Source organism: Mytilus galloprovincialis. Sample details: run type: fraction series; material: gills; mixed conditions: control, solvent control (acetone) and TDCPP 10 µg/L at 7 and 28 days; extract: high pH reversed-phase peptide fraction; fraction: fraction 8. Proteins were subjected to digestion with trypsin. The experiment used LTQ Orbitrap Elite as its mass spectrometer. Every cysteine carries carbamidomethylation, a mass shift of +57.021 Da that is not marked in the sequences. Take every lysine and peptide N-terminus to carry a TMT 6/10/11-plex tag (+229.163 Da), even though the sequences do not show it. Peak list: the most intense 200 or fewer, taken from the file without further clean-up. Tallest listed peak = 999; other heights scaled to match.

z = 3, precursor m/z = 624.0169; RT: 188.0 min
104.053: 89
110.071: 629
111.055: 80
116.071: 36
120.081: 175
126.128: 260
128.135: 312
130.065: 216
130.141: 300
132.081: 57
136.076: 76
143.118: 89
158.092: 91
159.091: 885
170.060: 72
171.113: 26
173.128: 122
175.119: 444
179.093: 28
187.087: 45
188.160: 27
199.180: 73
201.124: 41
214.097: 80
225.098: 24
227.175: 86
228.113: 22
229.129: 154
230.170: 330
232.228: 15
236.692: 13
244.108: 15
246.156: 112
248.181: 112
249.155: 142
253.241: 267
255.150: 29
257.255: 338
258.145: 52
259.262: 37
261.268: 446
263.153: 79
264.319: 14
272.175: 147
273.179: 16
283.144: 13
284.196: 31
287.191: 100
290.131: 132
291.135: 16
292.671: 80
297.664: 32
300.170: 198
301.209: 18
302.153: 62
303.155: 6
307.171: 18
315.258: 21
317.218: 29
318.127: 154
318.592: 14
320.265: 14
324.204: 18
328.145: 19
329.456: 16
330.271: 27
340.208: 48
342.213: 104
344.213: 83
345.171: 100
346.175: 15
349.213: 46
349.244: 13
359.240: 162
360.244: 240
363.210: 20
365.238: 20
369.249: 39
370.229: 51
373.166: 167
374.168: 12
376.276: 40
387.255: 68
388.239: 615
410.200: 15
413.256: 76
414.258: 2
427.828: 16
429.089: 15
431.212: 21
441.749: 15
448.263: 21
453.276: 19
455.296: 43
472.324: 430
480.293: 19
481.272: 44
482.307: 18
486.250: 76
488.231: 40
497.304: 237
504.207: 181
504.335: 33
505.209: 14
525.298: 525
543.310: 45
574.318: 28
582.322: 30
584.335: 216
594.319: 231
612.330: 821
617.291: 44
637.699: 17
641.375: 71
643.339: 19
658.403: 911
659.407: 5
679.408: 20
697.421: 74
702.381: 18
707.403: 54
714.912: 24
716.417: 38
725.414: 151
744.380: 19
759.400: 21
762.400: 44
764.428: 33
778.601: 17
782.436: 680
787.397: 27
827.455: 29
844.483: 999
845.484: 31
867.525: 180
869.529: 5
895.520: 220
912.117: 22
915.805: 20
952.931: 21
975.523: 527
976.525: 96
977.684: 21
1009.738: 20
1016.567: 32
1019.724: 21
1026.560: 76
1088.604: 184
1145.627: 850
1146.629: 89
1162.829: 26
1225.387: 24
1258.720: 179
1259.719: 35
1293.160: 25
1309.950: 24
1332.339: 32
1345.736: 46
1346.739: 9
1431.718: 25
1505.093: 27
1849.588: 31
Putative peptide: GTHSIGLMWWLLAR
Confidence: confident, 99%
Other candidates: nothing close
Modified residues: only the fixed ones | Calculated mass: 1869.0286 Da | Precursor error: +0.1 ppm | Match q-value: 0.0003 | Source protein: Small ribosomal subunit protein uS2 (MGAL_10B014739, A0A8B6EKC0) | Measured neutral mass: 1869.029 Da
Matched peaks:
  104.05 imm M
  110.07 imm H
  126.13 reporter
  128.14 reporter
  130.14 reporter
  143.12 internal IG-CO
  158.09 y1-NH3+
  159.09 imm W
  171.11 internal IG
  173.13 internal SI-CO
  175.12 y1+
  199.18 internal LL-CO
  201.12 internal SI
  225.10 internal HS
  227.18 internal LL
  229.13 y2-NH3+
  230.17 tag ion
  246.16 y2+
  258.15 internal SIG
  263.15 b3++
  272.18 internal WL-CO
  273.18 internal WL-CO M+1
  284.20 internal IGL
  287.19 b1+
  290.13 internal MW-CO
  291.14 internal MW-CO M+1
  297.66 b4-H2O++
  300.17 internal WL
  302.15 internal GLM
  303.16 internal GLM M+1
  318.13 internal MW
  342.21 y3-NH3+
  345.17 internal WW-CO
  346.18 internal WW-CO M+1
  359.24 y3+
  360.24 a2+
  363.21 b5++
  370.23 b2-H2O+
  373.17 internal WW
  374.17 internal WW M+1
  388.24 b2+
  413.26 internal WLL
  414.26 internal WLL M+1
  431.21 internal LMW
  448.26 b7++
  455.30 y4-NH3+
  472.32 y4+
  486.25 internal WWL
  488.23 internal GLMW
  497.30 a3+
  504.21 internal MWW
  505.21 internal MWW M+1
  525.30 b3+
  584.34 a4+
  594.32 b4-H2O+
  612.33 b4+
  617.29 internal LMWW
  641.38 y5-NH3+
  658.40 y5+
  659.41 y5+ M+1
  697.42 a5+
  707.40 b5-H2O+
  725.41 b5+
  764.43 b6-H2O+
  782.44 b6+
  827.46 y6-NH3+
  844.48 y6+
  845.48 y6+ M+1
  867.53 a7+
  895.52 b7+
  975.52 y7+
  976.53 y7+ M+1
  1026.56 b8+
  1088.60 y8+
  1145.63 y9+
  1146.63 y9+ M+1
  1258.72 y10+
  1259.72 y10+ M+1
  1345.74 y11+
  1346.74 y11+ M+1